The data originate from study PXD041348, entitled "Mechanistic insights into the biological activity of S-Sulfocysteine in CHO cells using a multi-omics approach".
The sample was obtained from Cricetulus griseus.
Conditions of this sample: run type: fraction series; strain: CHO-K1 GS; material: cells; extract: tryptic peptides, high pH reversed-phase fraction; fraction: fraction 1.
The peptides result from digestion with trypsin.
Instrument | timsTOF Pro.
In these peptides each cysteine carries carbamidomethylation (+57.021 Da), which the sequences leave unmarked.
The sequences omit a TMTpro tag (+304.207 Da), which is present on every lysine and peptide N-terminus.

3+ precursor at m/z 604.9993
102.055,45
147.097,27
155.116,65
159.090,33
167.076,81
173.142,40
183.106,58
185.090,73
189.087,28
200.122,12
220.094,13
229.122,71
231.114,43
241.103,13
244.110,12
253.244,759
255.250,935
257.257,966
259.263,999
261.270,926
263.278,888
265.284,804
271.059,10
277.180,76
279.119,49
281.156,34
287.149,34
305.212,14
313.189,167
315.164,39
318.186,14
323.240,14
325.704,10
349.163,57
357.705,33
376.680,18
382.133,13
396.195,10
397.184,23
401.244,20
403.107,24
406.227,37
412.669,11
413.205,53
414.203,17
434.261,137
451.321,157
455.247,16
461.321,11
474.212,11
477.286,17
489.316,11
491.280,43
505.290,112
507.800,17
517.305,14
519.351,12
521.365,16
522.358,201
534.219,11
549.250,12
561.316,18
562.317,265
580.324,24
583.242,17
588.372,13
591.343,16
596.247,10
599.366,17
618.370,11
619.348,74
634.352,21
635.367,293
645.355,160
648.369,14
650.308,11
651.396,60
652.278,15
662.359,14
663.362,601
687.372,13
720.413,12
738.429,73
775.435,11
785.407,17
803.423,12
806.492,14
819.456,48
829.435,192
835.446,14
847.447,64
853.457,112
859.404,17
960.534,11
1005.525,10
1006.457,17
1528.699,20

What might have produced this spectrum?
EAGTPSLDSEAK
Probability: 0.99

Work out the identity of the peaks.
663.362 is b4 | 635.367 is a4 | 562.317 is b3 | 522.358 is y2 | 829.435 is b6-H2O | 645.355 is b4-H2O | 451.321 is y1 | 434.261 is b1 | 505.290 is b2 | 853.457 is y5 | 738.429 is y4 | 847.447 is b6 | 651.396 is y3 | 413.205 is int. PSLD | 819.456 is a6 | 102.055 is imm(E) | 835.446 is y5-H2O | 305.212 is cleaved tag | 720.413 is y4-H2O | 960.534 is b7

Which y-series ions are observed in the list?
y1, y2, y3, y4 and y5.

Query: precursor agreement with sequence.
-0.1 ppm, based on a calculated m/z of 604.9993.